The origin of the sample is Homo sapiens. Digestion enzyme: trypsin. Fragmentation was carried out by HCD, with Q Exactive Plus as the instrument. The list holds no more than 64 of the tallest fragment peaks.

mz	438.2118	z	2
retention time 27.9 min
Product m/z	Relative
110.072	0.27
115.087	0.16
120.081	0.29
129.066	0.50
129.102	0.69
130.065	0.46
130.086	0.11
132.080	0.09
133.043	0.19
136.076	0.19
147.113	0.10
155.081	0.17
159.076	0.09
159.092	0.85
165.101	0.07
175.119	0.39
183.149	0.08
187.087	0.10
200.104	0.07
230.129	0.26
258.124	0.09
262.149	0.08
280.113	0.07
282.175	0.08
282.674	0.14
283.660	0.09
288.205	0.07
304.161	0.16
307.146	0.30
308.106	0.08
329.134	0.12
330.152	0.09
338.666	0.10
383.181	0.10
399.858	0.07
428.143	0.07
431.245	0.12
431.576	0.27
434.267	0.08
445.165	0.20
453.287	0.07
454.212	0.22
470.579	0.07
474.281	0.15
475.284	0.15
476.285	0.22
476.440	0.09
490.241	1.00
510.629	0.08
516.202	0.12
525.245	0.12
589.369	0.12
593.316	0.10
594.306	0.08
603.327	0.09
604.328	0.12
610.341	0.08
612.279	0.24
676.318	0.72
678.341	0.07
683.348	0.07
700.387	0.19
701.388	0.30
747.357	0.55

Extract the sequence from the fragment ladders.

From precursor m/z 438.2118 and charge 2+, the neutral mass comes to 874.409 Da.

y ladder from the C-terminus, baseline water + proton = 19.018:
y1 175.119: +156.101 = R
y2 304.161: +129.042 = E
y3 490.241: +186.080 = W
y4 676.318: +186.077 = W
y5 747.357: +71.039 = A
Intact peptide (MH+) less the final y ion: 128.06 = a gap (could be Q, or A + G, in either order)

With a proton (1.007) as the starting point, the b ladder from the N-terminus reads:
b? 129.066: +128.059 = a gap (could be Q, or A + G, in either order)
b? 200.104: +71.038 = A

What the steps support is {128.059}AWWER; they leave the rest open.

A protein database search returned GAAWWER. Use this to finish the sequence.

- GA: calculated 128.059, observed 128.059
Peptide mass: 874.409 Da (calculated).

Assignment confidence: highly likely
Peaks accounted for: 490.241 = y(3) | 159.092 = imm(W) | 676.318 = y(4) | 747.357 = y(5) | 129.066 = b(2) | 175.119 = y(1) | 304.161 = y(2) | 338.666 = y(4)++ | 330.152 = y(4)-NH3++ | 200.104 = b(3)